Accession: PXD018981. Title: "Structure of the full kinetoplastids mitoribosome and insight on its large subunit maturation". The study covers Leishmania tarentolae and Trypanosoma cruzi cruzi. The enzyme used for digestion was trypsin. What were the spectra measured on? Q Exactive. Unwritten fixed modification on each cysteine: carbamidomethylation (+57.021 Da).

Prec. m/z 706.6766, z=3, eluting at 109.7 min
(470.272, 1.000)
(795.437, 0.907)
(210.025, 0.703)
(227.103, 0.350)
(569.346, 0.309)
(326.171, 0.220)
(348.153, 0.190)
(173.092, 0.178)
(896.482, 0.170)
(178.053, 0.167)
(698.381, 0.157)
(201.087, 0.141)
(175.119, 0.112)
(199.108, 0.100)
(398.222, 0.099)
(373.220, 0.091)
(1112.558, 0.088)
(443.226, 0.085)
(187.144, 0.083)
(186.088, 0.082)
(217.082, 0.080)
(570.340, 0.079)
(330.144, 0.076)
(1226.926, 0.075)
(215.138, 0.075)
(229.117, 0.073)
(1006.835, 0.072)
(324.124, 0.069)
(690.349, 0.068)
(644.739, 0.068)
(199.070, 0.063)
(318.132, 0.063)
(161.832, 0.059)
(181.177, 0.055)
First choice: EAFLTQMNASETPEVPPTR (confidence 99%)
Mods: none
Precursor mass error: -0.9 ppm
Bond coverage: 11 of 18
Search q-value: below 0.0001
From protein: Uncharacterized protein (LtaPh_3300100, A0A640KW45)
Species: Leishmania tarentolae
Measured neutral mass: 2117.008 Da
Residues whose order the peaks leave open: E1-A2, L4-Q6, M7-A9, S10-E11, P17-T18
Fragment annotation: 175.119: y1, 373.220: y3, 470.272: y4, 569.346: y5, 698.381: y6, 795.437: y7, 398.222: y7²⁺, 896.482: y8, 1112.558: y10, 201.087: b2, 348.153: b3, 690.349: b6, 330.144: b3-H2O, 443.226: b4-H2O, 173.092: a2, 186.088: internal-NA, 187.144: internal-LT-CO, 199.070: internal-SE-H2O, 199.108: internal-TP, 215.138: internal-LT, 217.082: internal-SE, 227.103: internal-PE, 229.117: internal-EV, 318.132: internal-SET, 326.171: internal-PEV